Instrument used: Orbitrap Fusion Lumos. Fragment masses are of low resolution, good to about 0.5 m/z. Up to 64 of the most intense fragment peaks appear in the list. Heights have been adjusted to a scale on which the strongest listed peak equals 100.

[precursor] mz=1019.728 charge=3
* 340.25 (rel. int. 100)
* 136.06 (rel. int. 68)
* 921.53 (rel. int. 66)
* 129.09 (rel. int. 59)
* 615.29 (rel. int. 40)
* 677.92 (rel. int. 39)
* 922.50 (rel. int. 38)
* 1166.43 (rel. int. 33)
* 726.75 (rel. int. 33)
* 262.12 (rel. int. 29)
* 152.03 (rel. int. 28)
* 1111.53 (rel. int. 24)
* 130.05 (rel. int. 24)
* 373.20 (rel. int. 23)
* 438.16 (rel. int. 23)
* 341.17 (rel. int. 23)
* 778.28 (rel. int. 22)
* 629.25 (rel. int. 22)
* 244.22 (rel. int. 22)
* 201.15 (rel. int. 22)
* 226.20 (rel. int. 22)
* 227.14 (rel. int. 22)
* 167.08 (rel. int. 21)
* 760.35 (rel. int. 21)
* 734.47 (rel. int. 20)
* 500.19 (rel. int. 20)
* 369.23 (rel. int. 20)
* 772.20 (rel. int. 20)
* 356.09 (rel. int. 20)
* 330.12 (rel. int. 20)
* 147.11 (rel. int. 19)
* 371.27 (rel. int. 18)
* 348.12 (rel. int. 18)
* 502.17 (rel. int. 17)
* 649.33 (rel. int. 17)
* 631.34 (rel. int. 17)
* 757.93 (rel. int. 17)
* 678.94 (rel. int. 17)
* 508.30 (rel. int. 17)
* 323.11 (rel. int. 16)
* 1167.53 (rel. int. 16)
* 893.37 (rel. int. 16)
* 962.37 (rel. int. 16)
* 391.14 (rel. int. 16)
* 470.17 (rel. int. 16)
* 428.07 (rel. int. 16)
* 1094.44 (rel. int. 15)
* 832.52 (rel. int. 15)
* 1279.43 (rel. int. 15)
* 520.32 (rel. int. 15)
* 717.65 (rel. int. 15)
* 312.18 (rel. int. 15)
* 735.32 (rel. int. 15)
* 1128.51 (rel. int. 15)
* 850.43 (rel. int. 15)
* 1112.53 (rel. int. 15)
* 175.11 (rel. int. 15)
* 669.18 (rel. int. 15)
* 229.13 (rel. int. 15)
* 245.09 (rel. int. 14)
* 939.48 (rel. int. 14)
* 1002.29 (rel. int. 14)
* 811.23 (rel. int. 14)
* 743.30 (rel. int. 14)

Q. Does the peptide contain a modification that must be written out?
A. Yes. On the peptide: phosphorylation on T4 and phosphorylation on S19.

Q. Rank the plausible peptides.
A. KGAT[+79.9663]PAEDDEDKDIDLFGS[+79.9663]DEEEEDK
Confidence in the match: very high, 99%

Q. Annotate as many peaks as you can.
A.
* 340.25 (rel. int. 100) [b4-98]
* 136.06 (rel. int. 68) [n/a]
* 921.53 (rel. int. 66) [n/a]
* 129.09 (rel. int. 59) [y1-18 or b3(2+)]
* 615.29 (rel. int. 40) [b17-98(3+)]
* 677.92 (rel. int. 39) [b13-98(2+)]
* 922.50 (rel. int. 38) [n/a]
* 1166.43 (rel. int. 33) [y10-98]
* 726.75 (rel. int. 33) [b13(2+)]
* 262.12 (rel. int. 29) [y2]
* 152.03 (rel. int. 28) [n/a]
* 1111.53 (rel. int. 24) [b11-98]
* 130.05 (rel. int. 24) [n/a]
* 373.20 (rel. int. 23) [y3-18]
* 438.16 (rel. int. 23) [b4]
* 341.17 (rel. int. 23) [n/a]
* 778.28 (rel. int. 22) [y6]
* 629.25 (rel. int. 22) [n/a]
* 244.22 (rel. int. 22) [n/a]
* 201.15 (rel. int. 22) [n/a]
* 226.20 (rel. int. 22) [n/a]
* 227.14 (rel. int. 22) [n/a]
* 167.08 (rel. int. 21) [n/a]
* 760.35 (rel. int. 21) [y6-18]
* 734.47 (rel. int. 20) [b14-98(2+)]
* 500.19 (rel. int. 20) [n/a]
* 369.23 (rel. int. 20) [n/a]
* 772.20 (rel. int. 20) [n/a]
* 356.09 (rel. int. 20) [n/a]
* 330.12 (rel. int. 20) [n/a]
* 147.11 (rel. int. 19) [y1]
* 371.27 (rel. int. 18) [n/a]
* 348.12 (rel. int. 18) [n/a]
* 502.17 (rel. int. 17) [y4-18]
* 649.33 (rel. int. 17) [y5]
* 631.34 (rel. int. 17) [n/a]
* 757.93 (rel. int. 17) [n/a]
* 678.94 (rel. int. 17) [n/a]
* 508.30 (rel. int. 17) [b6-98]
* 323.11 (rel. int. 16) [n/a]
* 1167.53 (rel. int. 16) [y10-98 isotope]
* 893.37 (rel. int. 16) [y7]
* 962.37 (rel. int. 16) [n/a]
* 391.14 (rel. int. 16) [y3]
* 470.17 (rel. int. 16) [n/a]
* 428.07 (rel. int. 16) [n/a]
* 1094.44 (rel. int. 15) [b10]
* 832.52 (rel. int. 15) [n/a]
* 1279.43 (rel. int. 15) [y11-98]
* 520.32 (rel. int. 15) [y4]
* 717.65 (rel. int. 15) [n/a]
* 312.18 (rel. int. 15) [n/a]
* 735.32 (rel. int. 15) [n/a]
* 1128.51 (rel. int. 15) [n/a]
* 850.43 (rel. int. 15) [b8]
* 1112.53 (rel. int. 15) [b11-98 isotope]
* 175.11 (rel. int. 15) [n/a]
* 669.18 (rel. int. 15) [b12(2+)]
* 229.13 (rel. int. 15) [a3]
* 245.09 (rel. int. 14) [n/a]
* 939.48 (rel. int. 14) [n/a]
* 1002.29 (rel. int. 14) [n/a]
* 811.23 (rel. int. 14) [n/a]
* 743.30 (rel. int. 14) [n/a]

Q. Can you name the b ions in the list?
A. b4, b8, b10, b12 and b13.

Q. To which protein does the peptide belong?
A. Elongation factor 1-delta (Eef1d, P57776), residues 144 to 169.